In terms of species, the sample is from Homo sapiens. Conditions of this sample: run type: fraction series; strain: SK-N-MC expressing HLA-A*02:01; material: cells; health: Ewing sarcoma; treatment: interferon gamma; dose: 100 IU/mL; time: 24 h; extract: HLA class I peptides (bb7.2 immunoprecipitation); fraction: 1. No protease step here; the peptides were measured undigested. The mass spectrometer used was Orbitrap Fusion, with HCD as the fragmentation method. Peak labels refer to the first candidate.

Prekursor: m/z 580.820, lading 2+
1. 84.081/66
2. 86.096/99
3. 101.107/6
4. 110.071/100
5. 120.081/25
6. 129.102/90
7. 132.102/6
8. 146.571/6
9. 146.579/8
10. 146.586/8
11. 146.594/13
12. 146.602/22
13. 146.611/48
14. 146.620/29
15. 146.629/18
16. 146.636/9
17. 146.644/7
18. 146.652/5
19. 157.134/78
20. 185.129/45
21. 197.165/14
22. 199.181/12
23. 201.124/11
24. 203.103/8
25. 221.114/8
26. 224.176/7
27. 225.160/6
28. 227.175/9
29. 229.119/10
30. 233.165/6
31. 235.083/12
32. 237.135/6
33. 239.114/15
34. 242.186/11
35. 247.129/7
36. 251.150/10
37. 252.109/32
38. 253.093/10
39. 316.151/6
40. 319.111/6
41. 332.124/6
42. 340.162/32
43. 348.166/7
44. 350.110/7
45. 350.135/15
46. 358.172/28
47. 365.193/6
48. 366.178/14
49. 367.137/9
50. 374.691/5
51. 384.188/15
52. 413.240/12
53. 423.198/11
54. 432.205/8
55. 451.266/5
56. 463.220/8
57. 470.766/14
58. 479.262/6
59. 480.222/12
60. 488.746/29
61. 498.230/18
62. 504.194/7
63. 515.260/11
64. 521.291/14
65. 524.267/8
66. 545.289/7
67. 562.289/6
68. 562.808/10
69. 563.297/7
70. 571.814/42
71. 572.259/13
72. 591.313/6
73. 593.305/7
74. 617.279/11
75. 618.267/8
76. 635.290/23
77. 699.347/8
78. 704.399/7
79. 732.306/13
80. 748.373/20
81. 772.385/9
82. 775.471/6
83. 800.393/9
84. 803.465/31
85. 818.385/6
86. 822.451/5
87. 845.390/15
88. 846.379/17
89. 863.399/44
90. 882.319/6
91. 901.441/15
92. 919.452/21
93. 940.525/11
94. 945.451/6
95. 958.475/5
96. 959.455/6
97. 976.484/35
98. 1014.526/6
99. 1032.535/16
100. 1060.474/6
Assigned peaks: K-NH3 immonium 84.081, L/I immonium 86.096, a1 101.107, H immonium 110.071, F immonium 120.081, y2-H2O 203.103, y2 221.114, b2-H2O 224.176, b2-NH3 225.160, b2 242.186, SDL internal 316.151, FSD-H2O internal 332.124, y3-H2O 340.162, FSD internal 350.135, y3 358.172, LVHT internal 451.266, LFSD internal 463.220, b8 2+ 470.766, b9 2+ 521.291, precursor-H2O 2+ 571.814, b5 591.313, b6 704.399, y7 772.385, a7 775.471, b7 803.465, y8-H2O 901.441, y8 919.452, b8 940.525, y9-H2O 1014.526, y9 1032.535
Match: KLFSDLVHTT
Conf.: 99%
Calculated mass: 1159.6237 Da | Bond coverage: 8 of 9 | Source protein: Centrosomal protein of 135 kDa (CEP135, Q66GS9) | Location: 35-44 | Taxon: Homo sapiens | Observed mass: 1159.625 Da
Probable co-eluting peptide: ALIDLHNHDL, charge 2, m/z 580.81; its peaks: y1 132.102, b2 185.129, y2 247.129, y3 384.188, b4 413.240, y4 498.230, y5 635.290, y6 748.373, y7 863.399, y8 976.484